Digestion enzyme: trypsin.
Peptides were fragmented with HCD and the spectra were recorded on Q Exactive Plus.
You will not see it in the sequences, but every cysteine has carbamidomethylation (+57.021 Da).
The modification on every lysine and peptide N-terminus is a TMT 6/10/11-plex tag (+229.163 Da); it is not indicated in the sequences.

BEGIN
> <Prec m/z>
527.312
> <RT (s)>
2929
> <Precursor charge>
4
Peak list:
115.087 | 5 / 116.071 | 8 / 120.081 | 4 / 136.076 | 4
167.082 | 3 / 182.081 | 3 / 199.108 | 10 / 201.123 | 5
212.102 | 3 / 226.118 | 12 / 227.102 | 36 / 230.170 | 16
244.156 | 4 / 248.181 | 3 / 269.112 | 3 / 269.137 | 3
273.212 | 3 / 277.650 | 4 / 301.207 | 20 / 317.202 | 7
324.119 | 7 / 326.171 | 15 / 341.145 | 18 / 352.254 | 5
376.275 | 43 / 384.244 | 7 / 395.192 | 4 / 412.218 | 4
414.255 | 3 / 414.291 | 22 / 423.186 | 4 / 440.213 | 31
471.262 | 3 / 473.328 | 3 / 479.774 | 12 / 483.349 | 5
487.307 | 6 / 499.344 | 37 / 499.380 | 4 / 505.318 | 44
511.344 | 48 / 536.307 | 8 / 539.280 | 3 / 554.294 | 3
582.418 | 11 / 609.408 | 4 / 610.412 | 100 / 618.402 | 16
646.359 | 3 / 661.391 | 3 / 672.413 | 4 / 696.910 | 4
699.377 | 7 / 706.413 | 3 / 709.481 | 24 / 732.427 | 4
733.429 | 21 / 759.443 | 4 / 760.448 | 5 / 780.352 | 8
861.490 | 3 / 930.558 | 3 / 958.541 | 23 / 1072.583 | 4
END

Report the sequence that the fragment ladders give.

The precursor m/z of 527.312 at charge 4+ translates to a neutral mass of 2105.219 Da.

We read the y series from the C-terminus, starting from water plus a proton (19.018):
y1 376.275: +357.257 = K(+229.16)
y2 505.318: +129.043 = E
y3 618.402: +113.084 = L/I
y4 733.429: +115.027 = D
y5 861.490: +128.061 = Q
y6 958.541: +97.051 = P
y7 1072.583: +114.042 = N
What is left from the last y ion to MH+: 1033.64 = an unassigned stretch

Starting from a proton (1.007), the b series reads from the N-terminus:
b1 301.207: +300.200 = A with the terminal +229.16
b3 511.344: +210.137 = a gap that may be L/I + P (this step gives no order)
b4 610.412: +99.068 = V
b5 709.481: +99.069 = V

Across the two ladders, b 709.481 to the complement of y 1072.583: 325.17 = an unassigned stretch

Together the steps give A{210.137}VV{325.17}NPQDLEK, with each open stretch written as its mass. Read L as L or I.

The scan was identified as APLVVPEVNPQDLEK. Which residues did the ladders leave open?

210.137 = PL (calculated 210.137)
325.17 = PEV (calculated 325.164)
The peptide's calculated mass is 2105.214 Da.

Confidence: 99%
Interpreted peaks:
ion	m/z
int PE-CO	199.108
int NP	212.102
int PQ	226.118
int PE	227.102
whole tag	230.170
y(2)-H2O(2+)	244.156
a(1)	273.212
b(1)	301.207
int VPE	326.171
int PQD	341.145
y(1)	376.275
int PEVN	440.213
y(6)-NH3(2+)	471.262
y(6)(2+)	479.774
a(3)	483.349
y(2)-H2O	487.307
y(2)	505.318
b(3)	511.344
a(4)	582.418
b(4)	610.412
y(3)	618.402
y(10)(2+)	699.377
b(5)	709.481
y(4)	733.429
y(5)	861.490
y(6)	958.541
y(7)	1072.583